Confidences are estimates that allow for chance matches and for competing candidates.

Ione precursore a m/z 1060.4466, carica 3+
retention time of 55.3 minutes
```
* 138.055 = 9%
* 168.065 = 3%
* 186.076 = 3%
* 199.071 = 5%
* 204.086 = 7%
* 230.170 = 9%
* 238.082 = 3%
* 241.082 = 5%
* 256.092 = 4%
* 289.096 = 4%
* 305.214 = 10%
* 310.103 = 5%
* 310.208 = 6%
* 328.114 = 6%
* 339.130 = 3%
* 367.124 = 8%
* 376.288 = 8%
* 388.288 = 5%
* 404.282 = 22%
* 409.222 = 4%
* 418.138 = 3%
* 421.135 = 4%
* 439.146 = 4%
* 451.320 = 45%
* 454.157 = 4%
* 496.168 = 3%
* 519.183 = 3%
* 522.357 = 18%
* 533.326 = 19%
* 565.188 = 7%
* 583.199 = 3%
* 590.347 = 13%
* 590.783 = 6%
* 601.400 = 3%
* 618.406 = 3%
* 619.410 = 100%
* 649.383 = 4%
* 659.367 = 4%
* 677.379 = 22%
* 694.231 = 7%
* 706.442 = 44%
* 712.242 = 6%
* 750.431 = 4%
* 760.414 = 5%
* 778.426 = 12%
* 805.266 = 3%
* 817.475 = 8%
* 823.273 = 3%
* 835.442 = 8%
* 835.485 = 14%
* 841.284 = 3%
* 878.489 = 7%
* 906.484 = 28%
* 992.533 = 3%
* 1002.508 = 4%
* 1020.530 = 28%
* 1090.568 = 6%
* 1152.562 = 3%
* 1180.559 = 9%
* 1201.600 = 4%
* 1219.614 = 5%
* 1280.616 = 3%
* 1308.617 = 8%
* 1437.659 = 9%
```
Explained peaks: 451.320 y_1 | 522.357 y_2 | 619.410 y_3 | 310.208 y_3^2 | 706.442 y_4 | 835.485 y_5 | 404.282 b_1 | 533.326 b_2 | 590.347 b_3 | 677.379 b_4 | 778.426 b_5 | 835.442 b_6 | 906.484 b_7 | 1020.530 b_8 | 1180.559 b_9 | 1308.617 b_10 | 1437.659 b_11 | 601.400 y_3-H2O | 817.475 y_5-H2O | 1090.568 y_8-H3PO4 | 1219.614 y_9-H3PO4 | 659.367 b_4-H2O | 760.414 b_5-H2O | 376.288 a_1 | 649.383 a_4 | 750.431 a_5 | 878.489 a_7 | 992.533 a_8 | 1152.562 a_9 | 1280.616 a_10 | 289.096 internal C(cam)Q | 418.138 internal C(cam)QE | 305.214 cleaved tag
Likeliest peptide: (tmtpro)-VEGSTGANC(cam)QEES(ph)EES(ph)GEESPAK(tmtpro), near certain
Mods: a TMTpro tag on the N-terminus, carbamidomethylation on C9, phosphorylation on S13, phosphorylation on S16 and a TMTpro tag on K23; Chemical formula: C109[13C]14H199N29[15N]4O58P2S; Monoisotopic mass: 3178.3184 Da; Precursor error: -0.1 ppm; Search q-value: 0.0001; From protein: HIRA-interacting protein 3 (Hirip3, Q8BLH7); Organism: Mus musculus; Precursor neutral mass: 3178.318 Da; Stretches of unproven order: E12-E18

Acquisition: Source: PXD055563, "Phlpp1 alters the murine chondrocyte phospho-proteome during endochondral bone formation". Organism: Mus musculus. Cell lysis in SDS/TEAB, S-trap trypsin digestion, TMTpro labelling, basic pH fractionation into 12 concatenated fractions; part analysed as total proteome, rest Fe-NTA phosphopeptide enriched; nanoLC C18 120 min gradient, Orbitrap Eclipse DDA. Sample details: material: chondrocytes; extract: phosphopeptide enriched (Fe-NTA); fraction: 05. Protein cleavage by trypsin.